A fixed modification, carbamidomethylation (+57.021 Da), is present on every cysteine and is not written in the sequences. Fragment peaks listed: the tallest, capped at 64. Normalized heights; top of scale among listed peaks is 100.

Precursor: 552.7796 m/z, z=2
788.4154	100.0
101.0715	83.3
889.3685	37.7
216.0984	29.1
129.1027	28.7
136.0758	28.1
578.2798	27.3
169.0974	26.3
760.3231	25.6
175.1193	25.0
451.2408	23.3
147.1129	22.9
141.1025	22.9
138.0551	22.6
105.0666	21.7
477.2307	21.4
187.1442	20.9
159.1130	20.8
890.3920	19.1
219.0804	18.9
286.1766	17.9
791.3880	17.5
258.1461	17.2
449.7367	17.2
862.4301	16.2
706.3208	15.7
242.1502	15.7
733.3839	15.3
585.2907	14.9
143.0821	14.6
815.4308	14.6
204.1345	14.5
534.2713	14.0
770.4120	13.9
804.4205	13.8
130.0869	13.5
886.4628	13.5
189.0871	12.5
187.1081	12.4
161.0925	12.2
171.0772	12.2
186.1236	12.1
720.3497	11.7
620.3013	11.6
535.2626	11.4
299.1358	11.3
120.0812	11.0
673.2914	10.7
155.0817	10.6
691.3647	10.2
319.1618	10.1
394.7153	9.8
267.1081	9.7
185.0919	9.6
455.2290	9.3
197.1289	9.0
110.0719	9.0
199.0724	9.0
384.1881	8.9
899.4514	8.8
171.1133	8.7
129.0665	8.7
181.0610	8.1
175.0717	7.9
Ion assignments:
  147.1129 y_1
  204.1345 y_2
  319.1618 y_3
  477.2307 y_5
  578.2798 y_6
  691.3647 y_7
  788.4154 y_8
  394.7153 y_8++
  189.0871 b_2
  129.1027 y_1-H2O
  130.0869 y_1-NH3
  186.1236 y_2-H2O
  187.1081 y_2-NH3
  770.4120 y_8-H2O
  899.4514 y_9-NH3
  449.7367 y_9-H2O++
  171.0772 b_2-H2O
  299.1358 b_3-H2O
  161.0925 a_2
  585.2907 int. PLTGTN[Deamidated]
  101.0715 Imm-Q
Top candidate: TSQPLTGTN[Deamidated]GK
P(correct): 99%
PTMs: deamidation on N9
Calculated monoisotopic mass: 1103.5459 Da
Observed mass: 1103.545 Da

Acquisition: Experimental condition: organism: Gallus gallus; fraction: high-pH fraction 7. The digest was prepared with trypsin. MS instrument: Q Exactive | fragmentation: HCD.